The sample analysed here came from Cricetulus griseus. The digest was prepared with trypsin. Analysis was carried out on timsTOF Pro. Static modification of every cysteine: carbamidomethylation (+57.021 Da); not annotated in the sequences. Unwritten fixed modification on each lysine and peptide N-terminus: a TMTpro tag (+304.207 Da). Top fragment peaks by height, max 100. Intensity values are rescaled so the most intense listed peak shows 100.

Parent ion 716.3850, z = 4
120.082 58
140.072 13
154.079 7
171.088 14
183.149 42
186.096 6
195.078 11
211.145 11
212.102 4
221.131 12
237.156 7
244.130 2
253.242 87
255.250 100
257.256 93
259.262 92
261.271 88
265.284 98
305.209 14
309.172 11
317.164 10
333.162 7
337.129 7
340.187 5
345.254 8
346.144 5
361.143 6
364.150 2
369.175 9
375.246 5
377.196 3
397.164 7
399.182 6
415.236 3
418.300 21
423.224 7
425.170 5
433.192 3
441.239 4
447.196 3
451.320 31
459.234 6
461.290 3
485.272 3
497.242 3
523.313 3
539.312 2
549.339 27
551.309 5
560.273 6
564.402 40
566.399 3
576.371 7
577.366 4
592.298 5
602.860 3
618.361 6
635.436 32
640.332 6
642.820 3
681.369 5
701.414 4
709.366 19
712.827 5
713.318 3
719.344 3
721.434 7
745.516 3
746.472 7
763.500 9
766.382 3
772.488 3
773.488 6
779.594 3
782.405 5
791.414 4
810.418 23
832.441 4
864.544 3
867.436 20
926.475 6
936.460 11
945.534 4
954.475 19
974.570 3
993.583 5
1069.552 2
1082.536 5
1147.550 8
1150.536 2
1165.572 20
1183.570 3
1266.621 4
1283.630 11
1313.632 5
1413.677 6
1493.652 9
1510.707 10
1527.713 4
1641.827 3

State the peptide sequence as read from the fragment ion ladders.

With m/z 716.3850 and charge 4+, the precursor has a neutral mass of 2861.511 Da.

Reading the y ions from the C-terminus, with water plus a proton (19.018) as the start:
y1 451.320: +432.302 = K(+304.21)
y2 564.402: +113.082 = L/I
y3 635.436: +71.034 = A
y4 763.500: +128.064 = Q
y5 864.544: +101.044 = T
y6 993.583: +129.039 = E
Remainder from the last y ion to MH+: 1868.94 = a gap of unknown composition

With a proton (1.007) as the starting point, the b ladder from the N-terminus reads:
b1 418.300: +417.293 = L/I with the terminal +304.21
b2 549.339: +131.039 = M
b3 709.366: +160.027 = C(+57.02)
b4 810.418: +101.052 = T
b5 867.436: +57.018 = G
b6 954.475: +87.039 = S
b7 1082.536: +128.061 = Q
b8 1183.570: +101.034 = T

Between the cleavages of b 1183.570 and y 993.583, by the precursor mass: 686.37 = a gap of unknown composition

Sequence with mass gaps: LMCTGSQT[686.37]ETQALK. I and L are not distinguished.

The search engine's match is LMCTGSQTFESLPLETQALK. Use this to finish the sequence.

- FESLPL: calculated 686.364, observed 686.37
Total: 2861.516 Da calculated, 2861.511 Da from the precursor.

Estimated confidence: confident, 99%
Annotated peaks: 120.082 = imm. F, 340.187 = internal PLE, 364.150 = internal FES, 418.300 = b1, 451.320 = y1, 549.339 = b2, 564.402 = y2, 635.436 = y3, 640.332 = internal PLETQA, 681.369 = a3, 709.366 = b3, 746.472 = y4-NH3, 763.500 = y4, 810.418 = b4, 864.544 = y5, 867.436 = b5, 926.475 = a6, 936.460 = b6-H2O, 954.475 = b6, 993.583 = y6, 1082.536 = b7, 1165.572 = b8-H2O, 1183.570 = b8, 1313.632 = b9-NH3